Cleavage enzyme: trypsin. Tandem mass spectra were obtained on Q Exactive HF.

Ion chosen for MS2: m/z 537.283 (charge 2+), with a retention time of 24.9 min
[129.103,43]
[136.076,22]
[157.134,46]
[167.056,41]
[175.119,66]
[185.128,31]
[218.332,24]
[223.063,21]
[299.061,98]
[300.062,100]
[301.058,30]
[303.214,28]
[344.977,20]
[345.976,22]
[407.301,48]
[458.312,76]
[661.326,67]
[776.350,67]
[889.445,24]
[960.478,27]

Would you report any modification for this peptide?
Modifications to report: none.

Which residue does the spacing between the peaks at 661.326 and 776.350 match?
Measured gap 115.024 versus residue mass 115.027: a match to aspartate (D).

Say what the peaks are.
  175.119 y1 +R
  303.214 y2 +K
  661.326 y6
  776.350 y7 +D
  889.445 y8 +I
  960.478 y9 +A
  185.128 b2 +IA
  157.134 a2

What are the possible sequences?
IAIDGGDEKR
Probability correct: 0.99
Competing matches: none